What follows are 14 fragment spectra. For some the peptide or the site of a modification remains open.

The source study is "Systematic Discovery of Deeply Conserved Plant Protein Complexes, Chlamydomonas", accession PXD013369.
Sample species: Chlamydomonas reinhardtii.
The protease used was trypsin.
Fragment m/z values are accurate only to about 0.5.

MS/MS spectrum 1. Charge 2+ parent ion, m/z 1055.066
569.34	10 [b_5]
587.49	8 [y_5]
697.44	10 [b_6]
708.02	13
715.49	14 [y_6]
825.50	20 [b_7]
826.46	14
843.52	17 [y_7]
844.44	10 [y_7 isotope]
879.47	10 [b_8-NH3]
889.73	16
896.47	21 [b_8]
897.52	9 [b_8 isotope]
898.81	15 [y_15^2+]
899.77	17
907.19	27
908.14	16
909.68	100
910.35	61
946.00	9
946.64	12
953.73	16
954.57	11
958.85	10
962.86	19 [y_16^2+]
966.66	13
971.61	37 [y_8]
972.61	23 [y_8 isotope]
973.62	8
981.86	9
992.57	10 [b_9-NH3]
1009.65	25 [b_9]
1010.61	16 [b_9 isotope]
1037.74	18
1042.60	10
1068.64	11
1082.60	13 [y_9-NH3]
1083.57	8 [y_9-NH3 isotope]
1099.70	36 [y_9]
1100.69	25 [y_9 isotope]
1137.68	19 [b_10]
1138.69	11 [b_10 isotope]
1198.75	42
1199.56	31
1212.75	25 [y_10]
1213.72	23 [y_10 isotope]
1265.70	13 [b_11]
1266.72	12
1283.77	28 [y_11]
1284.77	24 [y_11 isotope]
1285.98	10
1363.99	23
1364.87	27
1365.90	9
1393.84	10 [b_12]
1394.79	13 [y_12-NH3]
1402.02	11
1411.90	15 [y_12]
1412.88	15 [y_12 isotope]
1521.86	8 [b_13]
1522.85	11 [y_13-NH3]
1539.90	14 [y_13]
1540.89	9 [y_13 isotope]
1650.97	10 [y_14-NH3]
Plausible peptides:
1) ALQQQQQALQQQQQQLAK selected as M+1 | 99%
Formula: C88H150N30O30; Monoisotopic mass: 2107.1134 Da; Cleavages seen: 11 of 17; Taxon: Chlamydomonas reinhardtii; Order not shown by the fragments: A1-L2, Q14-K18

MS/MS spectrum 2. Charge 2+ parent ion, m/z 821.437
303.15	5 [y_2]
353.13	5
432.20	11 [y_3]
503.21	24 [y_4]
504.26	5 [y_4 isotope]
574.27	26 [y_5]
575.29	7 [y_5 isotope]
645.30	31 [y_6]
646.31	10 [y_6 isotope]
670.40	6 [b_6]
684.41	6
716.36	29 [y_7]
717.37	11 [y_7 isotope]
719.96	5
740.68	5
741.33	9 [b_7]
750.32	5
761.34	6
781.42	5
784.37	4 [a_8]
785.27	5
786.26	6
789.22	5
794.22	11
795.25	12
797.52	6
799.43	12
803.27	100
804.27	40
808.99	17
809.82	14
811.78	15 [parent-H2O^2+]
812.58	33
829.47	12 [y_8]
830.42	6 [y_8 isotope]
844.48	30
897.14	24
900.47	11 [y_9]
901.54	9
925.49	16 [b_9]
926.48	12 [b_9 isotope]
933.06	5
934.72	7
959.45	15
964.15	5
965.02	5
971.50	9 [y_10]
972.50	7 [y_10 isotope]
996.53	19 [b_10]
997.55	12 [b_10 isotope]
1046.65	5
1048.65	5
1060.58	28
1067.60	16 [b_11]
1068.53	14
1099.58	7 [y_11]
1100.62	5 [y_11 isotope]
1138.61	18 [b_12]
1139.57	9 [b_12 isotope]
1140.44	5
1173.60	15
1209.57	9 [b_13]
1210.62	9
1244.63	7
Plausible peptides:
1) AVEELQAALAAAAEQR selected as M+1 | 99%
Formula: C69H117N21O25; Monoisotopic mass: 1639.8529 Da; Cleavages seen: 10 of 15; Taxon: Chlamydomonas reinhardtii; Order not shown by the fragments: A1-L5, Q15-R16

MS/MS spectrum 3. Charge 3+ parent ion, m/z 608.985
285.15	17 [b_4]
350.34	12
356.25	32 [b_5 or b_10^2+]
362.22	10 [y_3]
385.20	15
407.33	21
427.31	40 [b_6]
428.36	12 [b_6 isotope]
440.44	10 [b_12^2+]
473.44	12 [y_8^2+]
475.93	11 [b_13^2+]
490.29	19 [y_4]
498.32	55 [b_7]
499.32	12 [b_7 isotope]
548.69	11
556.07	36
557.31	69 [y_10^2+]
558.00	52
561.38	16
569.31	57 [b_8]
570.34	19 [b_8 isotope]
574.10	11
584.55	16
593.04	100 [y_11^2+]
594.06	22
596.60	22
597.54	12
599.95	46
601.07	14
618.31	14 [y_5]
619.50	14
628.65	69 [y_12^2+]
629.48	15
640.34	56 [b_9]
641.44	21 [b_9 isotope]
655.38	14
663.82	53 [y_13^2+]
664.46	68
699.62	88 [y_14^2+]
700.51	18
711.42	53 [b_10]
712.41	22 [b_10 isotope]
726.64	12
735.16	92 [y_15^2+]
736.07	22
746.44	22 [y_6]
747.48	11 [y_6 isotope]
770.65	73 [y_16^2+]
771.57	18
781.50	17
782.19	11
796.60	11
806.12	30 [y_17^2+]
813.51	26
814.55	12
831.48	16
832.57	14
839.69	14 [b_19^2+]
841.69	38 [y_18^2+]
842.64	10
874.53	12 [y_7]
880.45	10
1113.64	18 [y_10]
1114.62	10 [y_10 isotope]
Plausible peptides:
1) AAAAAAAAAAPAAQQQQQSK selected as M+1 | 99%
Formula: C75H126N26O27; Monoisotopic mass: 1822.9286 Da; Cleavages seen: 16 of 19; Taxon: Chlamydomonas reinhardtii; Order not shown by the fragments: P11-A12, Q18-S19

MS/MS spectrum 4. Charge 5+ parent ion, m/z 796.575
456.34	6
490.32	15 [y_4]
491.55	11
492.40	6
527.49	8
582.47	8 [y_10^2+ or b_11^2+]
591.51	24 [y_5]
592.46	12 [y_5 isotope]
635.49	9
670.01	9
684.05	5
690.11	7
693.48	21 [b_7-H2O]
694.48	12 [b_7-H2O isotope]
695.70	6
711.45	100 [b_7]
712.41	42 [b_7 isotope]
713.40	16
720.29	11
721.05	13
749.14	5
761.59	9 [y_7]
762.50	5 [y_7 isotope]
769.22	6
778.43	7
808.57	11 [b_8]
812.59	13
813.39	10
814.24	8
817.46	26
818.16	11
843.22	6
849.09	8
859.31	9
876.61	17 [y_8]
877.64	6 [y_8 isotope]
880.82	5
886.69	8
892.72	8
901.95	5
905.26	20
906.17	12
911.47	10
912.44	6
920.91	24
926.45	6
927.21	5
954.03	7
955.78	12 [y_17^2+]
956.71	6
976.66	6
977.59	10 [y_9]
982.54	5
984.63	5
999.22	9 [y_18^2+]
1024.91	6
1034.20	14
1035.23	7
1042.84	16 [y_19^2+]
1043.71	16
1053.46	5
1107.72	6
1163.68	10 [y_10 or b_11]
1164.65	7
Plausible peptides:
1) MTPQPGVPPEEC[+57.0215]GAAVAAESSTGTWTTVWTDGLTSLDR selected as M+3 | 90%
Formula: C170H263N45O61S2; Monoisotopic mass: 3974.8302 Da; Cleavages seen: 10 of 37; Taxon: Chlamydomonas reinhardtii; Order not shown by the fragments: M1-V7, P9-E19, T22-W29, G32-L33, S35-R38

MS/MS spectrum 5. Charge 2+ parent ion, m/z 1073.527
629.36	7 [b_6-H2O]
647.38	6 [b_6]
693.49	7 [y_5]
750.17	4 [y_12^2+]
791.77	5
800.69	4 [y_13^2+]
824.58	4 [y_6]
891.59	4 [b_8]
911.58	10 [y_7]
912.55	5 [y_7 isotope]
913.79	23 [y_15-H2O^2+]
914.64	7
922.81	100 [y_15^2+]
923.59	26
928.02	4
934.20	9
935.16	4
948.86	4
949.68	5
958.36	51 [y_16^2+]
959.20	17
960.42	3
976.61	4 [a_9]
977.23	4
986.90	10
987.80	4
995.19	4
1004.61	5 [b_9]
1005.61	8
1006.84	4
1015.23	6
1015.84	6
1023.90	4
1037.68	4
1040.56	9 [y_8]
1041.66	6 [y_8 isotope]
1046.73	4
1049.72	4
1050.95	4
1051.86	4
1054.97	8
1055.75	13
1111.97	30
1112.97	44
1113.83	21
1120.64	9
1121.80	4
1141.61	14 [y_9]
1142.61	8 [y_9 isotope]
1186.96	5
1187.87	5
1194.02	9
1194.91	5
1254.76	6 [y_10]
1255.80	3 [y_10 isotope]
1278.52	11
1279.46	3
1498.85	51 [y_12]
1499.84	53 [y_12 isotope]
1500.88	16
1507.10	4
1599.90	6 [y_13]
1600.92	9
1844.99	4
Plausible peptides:
1) VMAPFTPFLTESMYQNLR selected as M+1 | 98%
Formula: C98H149N23O27S2; Monoisotopic mass: 2144.0435 Da; Cleavages seen: 10 of 17; Taxon: Chlamydomonas reinhardtii; Order not shown by the fragments: V1-M2, P4-F5, P7-F8, Y14-R18

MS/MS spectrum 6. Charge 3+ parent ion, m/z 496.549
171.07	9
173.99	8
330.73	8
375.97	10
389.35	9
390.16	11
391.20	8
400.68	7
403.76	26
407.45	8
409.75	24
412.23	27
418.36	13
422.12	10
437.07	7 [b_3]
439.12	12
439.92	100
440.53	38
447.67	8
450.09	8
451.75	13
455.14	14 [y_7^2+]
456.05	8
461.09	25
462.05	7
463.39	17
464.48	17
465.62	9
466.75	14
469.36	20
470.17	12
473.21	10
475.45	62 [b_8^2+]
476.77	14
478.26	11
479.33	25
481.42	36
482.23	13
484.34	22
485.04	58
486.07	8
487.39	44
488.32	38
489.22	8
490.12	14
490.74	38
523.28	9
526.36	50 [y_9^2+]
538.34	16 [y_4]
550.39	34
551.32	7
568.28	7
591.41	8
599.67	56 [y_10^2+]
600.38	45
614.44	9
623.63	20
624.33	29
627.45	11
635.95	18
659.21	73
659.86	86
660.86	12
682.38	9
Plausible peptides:
1) AW[+31.9898]M[+15.9949]AAQDQPHER | 40%
2) something unlisted | 60%

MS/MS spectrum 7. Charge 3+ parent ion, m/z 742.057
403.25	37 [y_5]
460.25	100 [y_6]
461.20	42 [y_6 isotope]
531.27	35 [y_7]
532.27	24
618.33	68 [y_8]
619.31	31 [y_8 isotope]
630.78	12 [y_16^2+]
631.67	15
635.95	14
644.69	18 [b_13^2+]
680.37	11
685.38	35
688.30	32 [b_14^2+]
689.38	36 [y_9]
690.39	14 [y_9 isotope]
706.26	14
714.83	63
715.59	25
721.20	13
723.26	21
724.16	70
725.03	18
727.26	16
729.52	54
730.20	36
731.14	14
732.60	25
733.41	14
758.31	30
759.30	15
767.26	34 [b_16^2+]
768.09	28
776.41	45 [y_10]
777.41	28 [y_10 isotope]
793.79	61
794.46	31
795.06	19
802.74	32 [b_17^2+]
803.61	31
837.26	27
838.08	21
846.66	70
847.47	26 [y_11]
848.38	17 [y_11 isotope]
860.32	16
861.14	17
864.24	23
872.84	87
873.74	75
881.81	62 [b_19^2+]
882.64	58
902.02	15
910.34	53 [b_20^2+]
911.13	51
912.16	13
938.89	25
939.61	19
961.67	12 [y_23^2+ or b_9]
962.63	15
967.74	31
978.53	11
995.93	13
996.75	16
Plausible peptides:
1) WLGLAHAVLPASASASASAGGGGGR selected as M+3 | 99%
Formula: C96H153N31O30; Monoisotopic mass: 2220.1400 Da; Cleavages seen: 9 of 24; Taxon: Chlamydomonas reinhardtii; Order not shown by the fragments: W1-L9, P10-A13, G21-R25

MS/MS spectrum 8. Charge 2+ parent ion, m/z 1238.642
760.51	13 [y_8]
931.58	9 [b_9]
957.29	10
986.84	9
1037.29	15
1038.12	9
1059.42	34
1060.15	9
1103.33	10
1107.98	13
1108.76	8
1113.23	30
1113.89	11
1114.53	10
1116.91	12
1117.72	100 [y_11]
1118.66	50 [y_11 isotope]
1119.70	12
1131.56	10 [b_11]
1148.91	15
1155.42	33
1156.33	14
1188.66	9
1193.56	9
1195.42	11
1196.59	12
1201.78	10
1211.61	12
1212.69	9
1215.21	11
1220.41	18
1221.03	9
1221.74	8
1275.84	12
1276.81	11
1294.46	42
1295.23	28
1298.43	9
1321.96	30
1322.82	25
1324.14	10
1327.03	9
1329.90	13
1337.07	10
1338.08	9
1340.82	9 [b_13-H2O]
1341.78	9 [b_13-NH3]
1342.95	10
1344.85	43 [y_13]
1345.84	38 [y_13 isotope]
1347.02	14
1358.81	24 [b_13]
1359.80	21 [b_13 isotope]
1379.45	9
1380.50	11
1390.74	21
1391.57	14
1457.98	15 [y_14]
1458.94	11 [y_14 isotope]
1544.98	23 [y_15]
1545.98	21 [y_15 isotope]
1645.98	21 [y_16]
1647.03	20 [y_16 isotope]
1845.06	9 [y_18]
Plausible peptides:
1) IELSGMAQTSINLPFITATADGPK selected as M+1 | 90%
Formula: C109H179N27O36S; Monoisotopic mass: 2474.2727 Da; Cleavages seen: 7 of 23; Order not shown by the fragments: I1-M6, A7-Q8, N12-L13, P14-I16, T17-K24

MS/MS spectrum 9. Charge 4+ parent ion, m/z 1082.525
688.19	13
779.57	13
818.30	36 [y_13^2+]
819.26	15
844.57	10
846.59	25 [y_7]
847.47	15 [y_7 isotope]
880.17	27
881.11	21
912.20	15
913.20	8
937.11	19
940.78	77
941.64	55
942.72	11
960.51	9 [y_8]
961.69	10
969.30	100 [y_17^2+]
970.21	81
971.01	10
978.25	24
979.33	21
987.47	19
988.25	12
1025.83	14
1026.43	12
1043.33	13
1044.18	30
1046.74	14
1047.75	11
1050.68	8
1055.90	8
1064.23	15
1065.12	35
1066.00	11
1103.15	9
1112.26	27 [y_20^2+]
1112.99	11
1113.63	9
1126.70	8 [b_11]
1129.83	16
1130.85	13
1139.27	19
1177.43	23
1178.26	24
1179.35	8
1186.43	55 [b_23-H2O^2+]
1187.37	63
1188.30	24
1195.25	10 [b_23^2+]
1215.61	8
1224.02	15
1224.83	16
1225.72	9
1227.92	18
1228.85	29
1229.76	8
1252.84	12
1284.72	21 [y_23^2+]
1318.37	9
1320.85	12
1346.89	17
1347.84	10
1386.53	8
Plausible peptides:
1) VPIVSSPMDTVTEAEMAITMATLGGMGFIHYN[+0.9840]NTAEEQLR selected as M+1 | 40%
2) VPIVSSPMDTVTEAEMAITMATLGGMGFIHYNN[+0.9840]TAEEQLR selected as M+1 | 20%
3) VPIVSSPMDTVTEAEMAITMATLGGMGFIHYNNTAEEQLR selected as M+2 | 15%
4) VPIVSSPMDTVTEAEMAITMATLGGMGFIHYNNTAEEQ[+0.9840]LR selected as M+1 | 15%
Either deamidation, or the instrument picked a heavier isotope.
Taxon: Chlamydomonas reinhardtii

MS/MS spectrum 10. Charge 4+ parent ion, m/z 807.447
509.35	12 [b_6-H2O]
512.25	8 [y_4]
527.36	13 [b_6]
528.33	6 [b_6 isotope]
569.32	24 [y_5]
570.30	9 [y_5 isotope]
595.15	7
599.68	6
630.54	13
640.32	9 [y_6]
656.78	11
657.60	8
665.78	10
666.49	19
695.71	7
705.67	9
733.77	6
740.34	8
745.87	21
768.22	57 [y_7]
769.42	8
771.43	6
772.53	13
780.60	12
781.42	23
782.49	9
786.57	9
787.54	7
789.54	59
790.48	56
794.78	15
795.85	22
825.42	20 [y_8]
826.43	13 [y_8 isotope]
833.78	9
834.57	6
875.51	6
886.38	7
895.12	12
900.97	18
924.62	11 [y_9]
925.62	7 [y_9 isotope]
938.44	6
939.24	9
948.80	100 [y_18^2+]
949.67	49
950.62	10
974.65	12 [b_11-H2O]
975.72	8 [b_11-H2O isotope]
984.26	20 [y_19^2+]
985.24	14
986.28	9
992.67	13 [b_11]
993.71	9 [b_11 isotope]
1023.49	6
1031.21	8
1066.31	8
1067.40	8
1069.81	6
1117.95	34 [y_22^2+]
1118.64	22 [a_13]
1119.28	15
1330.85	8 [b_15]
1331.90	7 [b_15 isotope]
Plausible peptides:
1) VATIAAPPASLPGLAPAGPYLLFLVGQAGSYSR selected as M+1 | 90%
Formula: C151H237N37O41; Monoisotopic mass: 3224.7598 Da; Cleavages seen: 10 of 32; Taxon: Chlamydomonas reinhardtii; Order not shown by the fragments: V1-A6, P7-L11, P12-L14, P16-L24, S30-R33

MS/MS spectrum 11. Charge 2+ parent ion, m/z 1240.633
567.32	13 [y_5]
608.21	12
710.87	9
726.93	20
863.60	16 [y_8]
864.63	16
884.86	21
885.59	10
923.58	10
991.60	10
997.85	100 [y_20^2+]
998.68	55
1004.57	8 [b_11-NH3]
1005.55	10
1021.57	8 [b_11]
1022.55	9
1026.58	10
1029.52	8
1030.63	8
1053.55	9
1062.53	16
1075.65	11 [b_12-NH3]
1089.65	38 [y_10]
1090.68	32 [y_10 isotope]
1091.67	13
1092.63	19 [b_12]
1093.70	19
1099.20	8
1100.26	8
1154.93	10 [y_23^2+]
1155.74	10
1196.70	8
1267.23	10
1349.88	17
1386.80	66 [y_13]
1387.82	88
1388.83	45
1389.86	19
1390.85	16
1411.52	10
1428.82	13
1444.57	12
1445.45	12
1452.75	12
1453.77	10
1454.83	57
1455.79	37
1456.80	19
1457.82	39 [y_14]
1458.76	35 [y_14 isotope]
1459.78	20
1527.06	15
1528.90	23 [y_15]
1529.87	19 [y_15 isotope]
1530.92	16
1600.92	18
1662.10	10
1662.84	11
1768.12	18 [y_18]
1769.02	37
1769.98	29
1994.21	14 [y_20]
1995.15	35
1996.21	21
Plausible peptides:
1) AVNAEPEPAAAAPAEPEPAKPEPPK selected as M+2 | 90%
Formula: C110H172N28O37; Monoisotopic mass: 2477.2438 Da; Cleavages seen: 9 of 24; Taxon: Chlamydomonas reinhardtii; Order not shown by the fragments: A1-V2, N3-E5, P6-E7, P8-A10, P13-E15, P16-E17, P18-K20, P21-K25

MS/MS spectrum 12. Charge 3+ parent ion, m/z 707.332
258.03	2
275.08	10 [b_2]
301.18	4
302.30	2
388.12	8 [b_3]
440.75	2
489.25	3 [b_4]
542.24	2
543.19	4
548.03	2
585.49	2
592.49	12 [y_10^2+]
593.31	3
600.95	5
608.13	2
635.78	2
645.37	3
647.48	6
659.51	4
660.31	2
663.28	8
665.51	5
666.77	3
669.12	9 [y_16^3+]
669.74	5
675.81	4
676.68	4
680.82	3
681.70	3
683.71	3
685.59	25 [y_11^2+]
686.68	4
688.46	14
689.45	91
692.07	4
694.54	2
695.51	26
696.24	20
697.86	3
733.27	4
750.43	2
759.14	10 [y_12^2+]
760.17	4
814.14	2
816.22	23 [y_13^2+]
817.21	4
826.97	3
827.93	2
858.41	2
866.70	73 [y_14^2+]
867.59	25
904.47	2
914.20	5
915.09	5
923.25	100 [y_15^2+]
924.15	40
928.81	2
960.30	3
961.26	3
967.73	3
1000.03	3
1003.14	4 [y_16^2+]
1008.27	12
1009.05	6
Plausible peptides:
1) NC[+57.0215]LTNFWGMDFTTDKLR selected as M+1 | 99%
Formula: C93H139N25O28S2; Monoisotopic mass: 2117.9663 Da; Cleavages seen: 7 of 16; Taxon: Chlamydomonas reinhardtii; Order not shown by the fragments: G8-R17

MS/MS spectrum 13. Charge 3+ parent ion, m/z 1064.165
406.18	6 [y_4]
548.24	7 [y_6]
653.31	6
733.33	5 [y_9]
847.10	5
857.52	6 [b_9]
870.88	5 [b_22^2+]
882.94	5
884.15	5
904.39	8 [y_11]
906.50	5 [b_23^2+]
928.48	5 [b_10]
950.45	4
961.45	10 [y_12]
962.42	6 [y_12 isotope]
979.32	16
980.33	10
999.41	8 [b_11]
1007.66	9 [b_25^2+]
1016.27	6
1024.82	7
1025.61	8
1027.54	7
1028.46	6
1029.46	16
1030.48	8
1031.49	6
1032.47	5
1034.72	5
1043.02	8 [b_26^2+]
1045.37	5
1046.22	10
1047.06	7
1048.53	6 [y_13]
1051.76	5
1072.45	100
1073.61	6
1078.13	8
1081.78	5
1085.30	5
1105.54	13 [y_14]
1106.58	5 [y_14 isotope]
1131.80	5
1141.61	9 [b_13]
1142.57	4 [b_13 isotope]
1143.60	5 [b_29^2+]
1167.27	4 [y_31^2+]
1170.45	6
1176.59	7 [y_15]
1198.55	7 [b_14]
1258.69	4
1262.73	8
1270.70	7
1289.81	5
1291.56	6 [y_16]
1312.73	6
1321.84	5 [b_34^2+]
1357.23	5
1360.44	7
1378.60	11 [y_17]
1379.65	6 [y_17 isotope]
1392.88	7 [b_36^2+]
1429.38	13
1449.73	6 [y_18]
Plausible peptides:
1) TKDDLAAAAAAAAGGGGSAAAAASDAGSGGNGGAAASGSR selected as M+1 | 90%
Formula: C124H205N45O54; Monoisotopic mass: 3188.4679 Da; Cleavages seen: 16 of 39; Taxon: Chlamydomonas reinhardtii; Order not shown by the fragments: T1-A9, G15-A22, G30-N31, G32-A34, S37-R40

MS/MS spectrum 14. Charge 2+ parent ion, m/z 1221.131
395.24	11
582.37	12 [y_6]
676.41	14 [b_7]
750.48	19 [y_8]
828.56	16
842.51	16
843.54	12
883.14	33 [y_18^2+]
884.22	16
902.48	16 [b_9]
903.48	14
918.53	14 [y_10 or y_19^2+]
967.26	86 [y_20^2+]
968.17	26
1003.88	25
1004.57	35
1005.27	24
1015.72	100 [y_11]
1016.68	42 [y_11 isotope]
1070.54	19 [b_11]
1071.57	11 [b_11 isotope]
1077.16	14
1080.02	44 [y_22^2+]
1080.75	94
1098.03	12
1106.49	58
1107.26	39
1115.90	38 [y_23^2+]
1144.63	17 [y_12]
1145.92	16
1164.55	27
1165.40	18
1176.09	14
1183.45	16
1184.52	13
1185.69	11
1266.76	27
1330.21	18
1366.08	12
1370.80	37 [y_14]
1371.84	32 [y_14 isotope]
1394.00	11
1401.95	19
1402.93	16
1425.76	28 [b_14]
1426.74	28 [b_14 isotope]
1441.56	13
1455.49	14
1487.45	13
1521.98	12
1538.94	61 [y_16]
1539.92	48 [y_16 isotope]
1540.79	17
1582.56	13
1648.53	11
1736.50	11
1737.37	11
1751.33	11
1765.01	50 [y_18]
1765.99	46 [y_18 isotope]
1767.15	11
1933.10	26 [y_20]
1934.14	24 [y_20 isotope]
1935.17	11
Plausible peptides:
1) LPAPEPAPEPAPEEPPAPAPAPAAR selected as M+1 | 99%
Formula: C111H170N28O34; Monoisotopic mass: 2439.2434 Da; Cleavages seen: 10 of 24; Taxon: Chlamydomonas reinhardtii; Order not shown by the fragments: L1-P2, P4-E5, P6-A7, P8-E9, P10-A11, P12-E13, P15-A17, P18-A19, P20-R25